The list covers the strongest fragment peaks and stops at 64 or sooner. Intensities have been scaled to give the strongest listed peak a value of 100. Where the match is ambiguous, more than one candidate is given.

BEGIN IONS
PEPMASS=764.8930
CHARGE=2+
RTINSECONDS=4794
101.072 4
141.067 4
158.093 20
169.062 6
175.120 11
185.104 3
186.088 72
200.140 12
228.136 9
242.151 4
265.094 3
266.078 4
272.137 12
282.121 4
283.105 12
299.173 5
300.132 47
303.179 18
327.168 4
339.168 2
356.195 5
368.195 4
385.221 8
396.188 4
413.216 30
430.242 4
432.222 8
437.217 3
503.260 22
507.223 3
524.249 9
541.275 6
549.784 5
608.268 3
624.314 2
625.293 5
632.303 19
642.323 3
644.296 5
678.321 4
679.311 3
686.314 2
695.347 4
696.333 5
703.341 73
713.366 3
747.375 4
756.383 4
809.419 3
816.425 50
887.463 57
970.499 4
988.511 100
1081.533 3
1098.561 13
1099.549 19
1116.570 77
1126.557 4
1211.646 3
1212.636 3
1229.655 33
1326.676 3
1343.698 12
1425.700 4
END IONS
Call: NANLQTAIAEAEQR
ID confidence: 99%
Other candidates: none close
Elemental formula: C62H105N21O24
Theoretical neutral mass: 1527.7641 Da
From protein: Keratin, type II cytoskeletal 2 oral (KRT76, Q01546)
Position in protein: 422-435
Organism: Homo sapiens
Residues whose order the peaks leave open: N1-A2
Peak identities:
101.07,Q immonium
158.09,a2
169.06,b2-NH3
175.12,y1
186.09,b2
200.14,internal NL-CO
228.14,internal NL
242.15,internal LQ
272.14,a3
282.12,b3-H2O
283.11,b3-NH3
299.17,internal ANL
300.13,b3
303.18,y2
356.20,internal NLQ
385.22,a4
396.19,b4-NH3
413.22,b4
432.22,y3
503.26,y4
524.25,b5-NH3
541.28,b5
549.78,y10-H2O(2+)
624.31,b6-H2O
625.29,b6-NH3
632.30,y5
642.32,b6
686.31,y6-NH3
695.35,b7-H2O
696.33,b7-NH3
703.34,y6
713.37,b7
756.38,prec-NH3(2+)
809.42,b8-NH3
816.43,y7
887.46,y8
970.50,y9-H2O
988.51,y9
1098.56,y10-H2O
1099.55,y10-NH3
1116.57,y10
1211.65,y11-H2O
1212.64,y11-NH3
1229.66,y11
1326.68,y12-NH3
1343.70,y12

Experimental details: Sample source (organism): Homo sapiens. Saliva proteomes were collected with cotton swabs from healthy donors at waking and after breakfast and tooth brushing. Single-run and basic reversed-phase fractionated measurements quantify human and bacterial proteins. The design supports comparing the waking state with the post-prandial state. Recorded for this sample: material: saliva; clinical group: healthy; fraction: 1. Fragmentation by HCD.